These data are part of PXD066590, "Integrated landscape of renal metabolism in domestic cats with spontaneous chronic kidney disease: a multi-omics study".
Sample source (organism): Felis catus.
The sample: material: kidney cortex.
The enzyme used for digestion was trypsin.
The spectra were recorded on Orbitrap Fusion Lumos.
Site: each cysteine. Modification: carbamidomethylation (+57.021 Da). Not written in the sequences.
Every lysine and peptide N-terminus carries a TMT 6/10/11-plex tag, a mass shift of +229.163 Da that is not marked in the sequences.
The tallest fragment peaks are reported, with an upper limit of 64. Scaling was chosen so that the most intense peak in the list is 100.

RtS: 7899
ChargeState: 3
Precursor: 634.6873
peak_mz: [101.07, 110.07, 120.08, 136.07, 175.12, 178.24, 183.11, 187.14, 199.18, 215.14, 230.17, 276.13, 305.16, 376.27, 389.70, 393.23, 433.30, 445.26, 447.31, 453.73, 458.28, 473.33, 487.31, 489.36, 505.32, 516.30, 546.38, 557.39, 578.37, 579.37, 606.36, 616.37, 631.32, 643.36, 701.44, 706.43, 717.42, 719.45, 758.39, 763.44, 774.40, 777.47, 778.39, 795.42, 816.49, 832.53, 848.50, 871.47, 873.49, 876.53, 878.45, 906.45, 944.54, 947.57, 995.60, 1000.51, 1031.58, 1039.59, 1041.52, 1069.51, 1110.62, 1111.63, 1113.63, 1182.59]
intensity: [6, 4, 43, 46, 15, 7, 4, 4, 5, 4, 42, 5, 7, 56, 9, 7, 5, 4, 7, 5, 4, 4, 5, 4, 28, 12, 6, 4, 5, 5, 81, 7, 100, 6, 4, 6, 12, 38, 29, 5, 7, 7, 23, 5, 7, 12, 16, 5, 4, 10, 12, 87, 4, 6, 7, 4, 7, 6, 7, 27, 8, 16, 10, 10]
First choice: IDGQDISQVTQISLR
Estimated confidence: high
Modifications: only the fixed ones | Elemental formula: C78[13C]4H141N22[15N]O28 | Calculated monoisotopic mass: 1901.0421 Da | Backbone bonds with an ion: 9 of 14 | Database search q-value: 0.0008 | From protein: ATP-binding cassette sub-family B member 6 (ABCB6, A0ABI7ZZ89) | Neutral mass: 1901.040 Da
Peak assignments: [(230.17, "whole tag"), (758.39, "b5"), (175.12, "y1"), (516.30, "y9++"), (717.42, "y6"), (616.37, "y5"), (816.49, "y7"), (1031.58, "y9"), (643.36, "b4"), (101.07, "immonium Q"), (871.47, "b6"), (487.31, "a3"), (944.54, "y8"), (458.28, "b2")]